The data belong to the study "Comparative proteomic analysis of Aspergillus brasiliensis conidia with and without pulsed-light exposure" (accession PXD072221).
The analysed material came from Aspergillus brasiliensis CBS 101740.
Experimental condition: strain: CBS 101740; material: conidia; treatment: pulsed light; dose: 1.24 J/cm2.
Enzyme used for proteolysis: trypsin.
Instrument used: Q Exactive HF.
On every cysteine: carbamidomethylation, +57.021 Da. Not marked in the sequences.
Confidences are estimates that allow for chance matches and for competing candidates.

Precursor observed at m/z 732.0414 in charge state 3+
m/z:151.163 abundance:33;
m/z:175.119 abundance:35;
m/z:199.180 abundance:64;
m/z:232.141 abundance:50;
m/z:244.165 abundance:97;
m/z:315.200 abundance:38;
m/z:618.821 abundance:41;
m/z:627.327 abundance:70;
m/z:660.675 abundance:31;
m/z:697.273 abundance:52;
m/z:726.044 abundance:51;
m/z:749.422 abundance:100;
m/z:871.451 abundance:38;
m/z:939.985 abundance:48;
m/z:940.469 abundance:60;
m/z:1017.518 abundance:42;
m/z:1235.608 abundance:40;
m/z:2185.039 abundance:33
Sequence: (ac)-ATTHEDVRQLESLGKGDAPK
Probability: 0.90
Chemical formula: C92H152N28O34
Calculated monoisotopic mass: 2193.1026 Da
Explained intensity: 56%
Cleavages seen: 6 of 19
Species: Aspergillus brasiliensis
Order taken from the database: A1-T2, E5-D6, V7-D17, P19-K20
Fragment annotation: y14++ 749.42 | y2+ 244.17 | b17++ 940.47 | b6+ 697.27 | p-H2O+++ 726.04 | y17++ 939.99 | y16++ 871.45 | y3+ 315.20 | y18+++ 660.68